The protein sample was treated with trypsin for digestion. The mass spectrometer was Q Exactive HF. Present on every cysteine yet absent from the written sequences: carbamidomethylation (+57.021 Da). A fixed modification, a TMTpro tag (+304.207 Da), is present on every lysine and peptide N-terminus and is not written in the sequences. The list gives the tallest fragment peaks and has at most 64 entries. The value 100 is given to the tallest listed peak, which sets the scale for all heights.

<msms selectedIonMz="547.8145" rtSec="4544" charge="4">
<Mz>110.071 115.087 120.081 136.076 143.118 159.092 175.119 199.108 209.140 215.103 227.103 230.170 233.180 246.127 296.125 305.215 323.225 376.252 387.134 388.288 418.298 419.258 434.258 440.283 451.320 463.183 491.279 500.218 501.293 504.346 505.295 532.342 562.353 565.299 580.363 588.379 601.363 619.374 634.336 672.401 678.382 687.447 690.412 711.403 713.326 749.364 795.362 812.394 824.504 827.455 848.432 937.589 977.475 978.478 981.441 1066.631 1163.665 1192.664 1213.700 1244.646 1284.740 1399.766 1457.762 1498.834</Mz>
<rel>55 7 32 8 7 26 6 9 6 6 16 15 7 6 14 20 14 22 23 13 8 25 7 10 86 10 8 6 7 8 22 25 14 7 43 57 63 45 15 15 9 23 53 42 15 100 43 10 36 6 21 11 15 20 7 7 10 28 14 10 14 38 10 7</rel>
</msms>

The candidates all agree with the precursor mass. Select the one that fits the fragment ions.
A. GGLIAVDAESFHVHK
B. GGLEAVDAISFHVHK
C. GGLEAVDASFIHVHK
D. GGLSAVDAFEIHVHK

Answer: D
Counting the matched b and y ions gives 6 for A, 6 for B, 7 for C and 14 for D.

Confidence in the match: almost certain, 99%
Annotated peaks: 451.32: y1 | 601.36: b4-H2O | 588.38: y2 | 110.07: immonium H | 690.41: b5 | 619.37: b4 | 1399.77: y9 | 824.50: y4 | 120.08: immonium F | 419.26: b2 | 532.34: b3 | 687.45: y3 | 305.22: tag ion | 672.40: b5-H2O | 1284.74: y8 | 1213.70: y7 | 937.59: y5 | 463.18: int DAFE | 504.35: a3 | 1066.63: y6 | 1498.83: y10 | 215.10: int VD